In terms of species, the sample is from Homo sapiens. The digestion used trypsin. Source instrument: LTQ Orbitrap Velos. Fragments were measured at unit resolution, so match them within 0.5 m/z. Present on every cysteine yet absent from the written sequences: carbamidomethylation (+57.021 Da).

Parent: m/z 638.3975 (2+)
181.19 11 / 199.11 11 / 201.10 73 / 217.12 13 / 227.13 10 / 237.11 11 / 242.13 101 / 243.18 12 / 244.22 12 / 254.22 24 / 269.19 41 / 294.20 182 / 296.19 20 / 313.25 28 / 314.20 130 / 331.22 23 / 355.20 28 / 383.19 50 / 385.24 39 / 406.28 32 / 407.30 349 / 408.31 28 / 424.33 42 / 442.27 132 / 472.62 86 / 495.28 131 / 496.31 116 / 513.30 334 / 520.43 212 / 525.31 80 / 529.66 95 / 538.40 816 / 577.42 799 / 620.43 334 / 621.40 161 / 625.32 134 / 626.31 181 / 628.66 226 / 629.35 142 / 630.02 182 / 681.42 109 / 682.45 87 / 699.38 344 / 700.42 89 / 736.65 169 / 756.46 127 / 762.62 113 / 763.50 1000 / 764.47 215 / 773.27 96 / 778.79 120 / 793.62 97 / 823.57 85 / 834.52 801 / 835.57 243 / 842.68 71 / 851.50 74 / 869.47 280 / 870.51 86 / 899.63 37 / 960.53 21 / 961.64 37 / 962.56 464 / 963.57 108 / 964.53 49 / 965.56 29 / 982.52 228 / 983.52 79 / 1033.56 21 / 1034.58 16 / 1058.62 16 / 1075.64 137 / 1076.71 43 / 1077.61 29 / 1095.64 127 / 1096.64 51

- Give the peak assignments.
  763.50 y6
538.40 y9++
834.52 y7
577.42 y5
962.56 y8
407.30 y3
699.38 b6
513.30 b5
869.47 b8
835.57 y7 13C
982.52 b9
764.47 y6 13C
520.43 y4
294.20 y2
629.35 precursor-H2O++
1075.64 y9
442.27 b4
495.28 b5-H2O
314.20 b3
1095.64 b10
756.46 b7
681.42 b6-H2O
963.57 y8 13C
700.42 b6 13C
870.51 b8 13C
983.52 b9 13C
851.50 b8-H2O
201.10 b2
1096.64 b10 13C
1076.71 y9 13C
424.33 b4-H2O
408.31 y3 13C
296.19 b3-H2O
1058.62 y9-NH3
181.19 y1

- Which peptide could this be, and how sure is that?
  SLLQAWGLILR(+6) [firm]